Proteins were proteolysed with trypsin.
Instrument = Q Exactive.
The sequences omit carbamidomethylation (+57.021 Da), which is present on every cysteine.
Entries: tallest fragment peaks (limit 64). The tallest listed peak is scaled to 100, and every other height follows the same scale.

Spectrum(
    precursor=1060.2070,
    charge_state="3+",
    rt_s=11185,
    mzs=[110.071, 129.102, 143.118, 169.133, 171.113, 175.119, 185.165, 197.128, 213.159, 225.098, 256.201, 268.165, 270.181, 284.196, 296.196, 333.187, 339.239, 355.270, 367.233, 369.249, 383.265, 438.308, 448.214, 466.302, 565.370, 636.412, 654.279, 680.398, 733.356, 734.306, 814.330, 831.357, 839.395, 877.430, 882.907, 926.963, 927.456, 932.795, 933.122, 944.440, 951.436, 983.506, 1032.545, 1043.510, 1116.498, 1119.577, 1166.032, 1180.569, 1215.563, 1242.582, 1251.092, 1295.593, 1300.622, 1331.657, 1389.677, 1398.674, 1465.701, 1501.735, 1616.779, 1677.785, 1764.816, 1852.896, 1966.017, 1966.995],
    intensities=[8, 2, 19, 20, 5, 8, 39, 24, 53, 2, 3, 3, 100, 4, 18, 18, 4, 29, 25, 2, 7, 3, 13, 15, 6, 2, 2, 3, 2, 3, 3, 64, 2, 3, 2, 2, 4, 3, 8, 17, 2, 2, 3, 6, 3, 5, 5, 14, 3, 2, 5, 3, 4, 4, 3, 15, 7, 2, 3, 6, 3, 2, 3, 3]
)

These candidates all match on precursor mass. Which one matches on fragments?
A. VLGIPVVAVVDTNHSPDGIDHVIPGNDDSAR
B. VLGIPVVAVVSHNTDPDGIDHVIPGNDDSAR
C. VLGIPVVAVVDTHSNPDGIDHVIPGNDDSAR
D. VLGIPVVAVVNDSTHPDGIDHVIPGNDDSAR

Candidate A, VLGIPVVAVVDTNHSPDGIDHVIPGNDDSAR. How many b and y ions does each candidate match? 25 for A, 22 for B, 22 for C and 22 for D.

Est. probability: 99%
Interpreted peaks:
| m/z | ion |
|---|---|
| 270.181 | b3+ |
| 831.357 | y8+ |
| 213.159 | b2+ |
| 185.165 | a2+ |
| 355.270 | a4+ |
| 367.233 | internal-GIPV |
| 197.128 | internal-PV |
| 169.133 | internal-PV-CO |
| 143.118 | internal-LG-CO |
| 333.187 | y3+ |
| 296.196 | internal-PVV |
| 944.440 | y9+ |
| 466.302 | internal-PVVAV |
| 1398.674 | y27++ |
| 1180.569 | y11+ |
| 448.214 | y4+ |
| 110.071 | imm. H |
| 175.119 | y1+ |
| 383.265 | b4+ |
| 1465.701 | y14+ |
| 1043.510 | y10+ |
| 1677.785 | y16+ |
| 565.370 | internal-PVVAVV |
| 171.113 | internal-LG |
| 1251.092 | y24++ |
| 1166.032 | y22++ |
| 1300.622 | y25++ |
| 284.196 | internal-LGI |
| 1389.677 | y27-H2O++ |
| 734.306 | y7+ |
| 1215.563 | y23++ |
| 1295.593 | y12+ |
| 268.165 | internal-GIP |
| 1116.498 | y21++ |
| 814.330 | y8-NH3+ |
| 1764.816 | y17+ |
| 225.098 | internal-HS |
| 882.907 | y17++ |
| 951.436 | y18++ |
| 839.395 | y16++ |
| 369.249 | internal-VVAV |
| 733.356 | y14++ |
| 1242.582 | y24-NH3++ |